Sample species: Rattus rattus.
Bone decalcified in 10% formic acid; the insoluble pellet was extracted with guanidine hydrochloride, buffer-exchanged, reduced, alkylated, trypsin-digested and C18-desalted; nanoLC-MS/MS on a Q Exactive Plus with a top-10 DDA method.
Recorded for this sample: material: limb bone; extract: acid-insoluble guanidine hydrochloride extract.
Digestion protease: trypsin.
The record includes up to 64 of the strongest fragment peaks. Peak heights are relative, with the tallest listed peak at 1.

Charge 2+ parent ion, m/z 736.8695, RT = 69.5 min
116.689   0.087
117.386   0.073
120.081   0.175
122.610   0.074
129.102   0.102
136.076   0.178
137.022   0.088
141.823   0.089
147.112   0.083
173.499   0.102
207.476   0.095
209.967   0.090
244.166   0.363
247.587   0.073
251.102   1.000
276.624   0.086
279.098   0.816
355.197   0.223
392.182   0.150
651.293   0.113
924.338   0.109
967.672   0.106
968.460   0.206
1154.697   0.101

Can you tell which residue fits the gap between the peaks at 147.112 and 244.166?
A gap of 97.054 fits proline (P), residue mass 97.053.

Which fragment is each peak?
120.08 (imm(F)), 129.10 (y1-H2O), 136.08 (imm(Y)), 147.11 (y1), 244.17 (y2), 251.10 (a2), 279.10 (b2), 355.20 (y3-H2O), 392.18 (b3), 651.29 (y5), 968.46 (y8)

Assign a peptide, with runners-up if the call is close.
- DYLLGFLYDEPK: almost certain

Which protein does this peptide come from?
Secreted phosphoprotein 24 (Spp2, Q62740, Rattus norvegicus), residues 155 to 166.

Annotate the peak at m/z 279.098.
At m/z 279.098 the ion is b2, which denotes the first 2 residues (DY), charge 1+.